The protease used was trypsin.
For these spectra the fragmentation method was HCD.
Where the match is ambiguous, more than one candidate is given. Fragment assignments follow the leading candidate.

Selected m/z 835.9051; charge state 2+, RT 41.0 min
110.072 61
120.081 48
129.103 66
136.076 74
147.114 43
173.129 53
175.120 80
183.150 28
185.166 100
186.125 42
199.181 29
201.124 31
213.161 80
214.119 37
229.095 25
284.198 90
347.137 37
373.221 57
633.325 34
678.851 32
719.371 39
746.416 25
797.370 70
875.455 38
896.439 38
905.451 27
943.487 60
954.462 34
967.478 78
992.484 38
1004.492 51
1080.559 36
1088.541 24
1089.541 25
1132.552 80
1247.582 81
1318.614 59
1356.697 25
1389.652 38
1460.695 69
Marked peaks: 147.114 = y1 +K | 797.370 = y7 | 896.439 = y8 +V | 967.478 = y9 +A | 1080.559 = y10 +I | 229.095 = b3 +GNG | 129.103 = y1-H2O | 136.076 = imm Y
Best candidate: GNGYAQIAVGTDDVYK
Probability: 90%
Formula: C73H111N19O26; Theoretical neutral mass: 1669.7948 Da; Mass error: +0.5 ppm; Explained intensity: 22%; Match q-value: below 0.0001; Neutral mass: 1669.796 Da; Residues the ladder does not order: G1-G3, Y4-Q6, G10-Y15